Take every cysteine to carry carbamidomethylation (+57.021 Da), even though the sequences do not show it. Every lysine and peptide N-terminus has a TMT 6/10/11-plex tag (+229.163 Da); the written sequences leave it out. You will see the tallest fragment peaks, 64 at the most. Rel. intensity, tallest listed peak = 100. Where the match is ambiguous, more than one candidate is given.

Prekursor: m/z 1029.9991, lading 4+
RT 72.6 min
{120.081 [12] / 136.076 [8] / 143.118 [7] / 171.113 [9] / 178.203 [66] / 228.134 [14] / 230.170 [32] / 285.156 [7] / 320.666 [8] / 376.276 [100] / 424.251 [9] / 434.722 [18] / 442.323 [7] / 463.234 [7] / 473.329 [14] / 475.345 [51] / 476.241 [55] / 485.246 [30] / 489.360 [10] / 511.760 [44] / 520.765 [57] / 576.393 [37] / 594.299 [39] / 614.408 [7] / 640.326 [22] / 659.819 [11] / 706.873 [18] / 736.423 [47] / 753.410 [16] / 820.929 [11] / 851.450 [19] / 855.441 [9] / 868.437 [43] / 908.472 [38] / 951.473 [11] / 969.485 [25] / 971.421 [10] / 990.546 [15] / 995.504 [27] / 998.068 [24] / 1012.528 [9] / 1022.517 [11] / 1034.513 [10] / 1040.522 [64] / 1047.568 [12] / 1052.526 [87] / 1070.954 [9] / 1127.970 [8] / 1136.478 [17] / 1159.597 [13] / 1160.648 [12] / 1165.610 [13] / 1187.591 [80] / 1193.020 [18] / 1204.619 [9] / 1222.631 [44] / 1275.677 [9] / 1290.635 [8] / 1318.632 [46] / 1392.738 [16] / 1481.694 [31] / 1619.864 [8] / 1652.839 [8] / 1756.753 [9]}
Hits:
  GHSELDTAFMYCDGQSENILGGLGLGLGSGDCTVK, 99%
Formula: C169[13C]8H280N44[15N]2O60S3
Theoretical neutral mass: 4115.9644 Da
Precursor error: +0.7 ppm
Share of listed intensity explained: 85%
Bonds covered: 25 of 34
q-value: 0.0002
From protein: Aflatoxin B1 aldehyde reductase member 2 (Akr7a2, Q8CG76)
Location: 75-109
Organism: Mus musculus
Precursor neutral mass: 4115.967 Da
Order not fixed by the main ion series: G1-H2, S3-E4, C12-D13, G14-Q15, S16-N18, G21-L23, G24-L25
Fragment ions:
immonium F	120.08
immonium Y	136.08
internal LG-CO	143.12
internal LG	171.11
internal NI	228.13
whole tag	230.17
internal GGLG	285.16
b4(2+)	320.67
y1	376.28
b2	424.25
b6(2+)	434.72
y2	475.35
b7-H2O(2+)	476.24
b7(2+)	485.25
b8-H2O(2+)	511.76
b8(2+)	520.77
y3	576.39
b9(2+)	594.30
b4	640.33
b10(2+)	659.82
y4	736.42
b5	753.41
y5	851.45
b6	868.44
y6	908.47
b7-H2O	951.47
b7	969.49
b15(2+)	971.42
y7	995.50
a8	1012.53
b8-H2O	1022.52
y8-H2O	1034.51
b8	1040.52
y8	1052.53
b17-NH3(2+)	1070.95
b18-NH3(2+)	1127.97
b18(2+)	1136.48
a9	1159.60
y9	1165.61
b9	1187.59
b19(2+)	1193.02
y10-H2O	1204.62
y10	1222.63
a10	1290.64
b10	1318.63
y12	1392.74
b11	1481.69
y15	1619.86
b13	1756.75

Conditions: Organism: Mus musculus. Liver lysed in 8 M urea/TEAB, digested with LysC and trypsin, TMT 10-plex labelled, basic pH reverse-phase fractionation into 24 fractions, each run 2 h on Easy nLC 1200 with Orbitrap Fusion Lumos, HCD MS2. Sample details: run type: fraction series; material: liver; genotype: Hlcs floxed; time: 24 h fasted; tmt mix: eGFP-injected control and iCre-injected Hlcs liver knockout; fraction: 4. Proteolytic enzyme: trypsin. Which instrument and fragmentation? Orbitrap Fusion Lumos and HCD.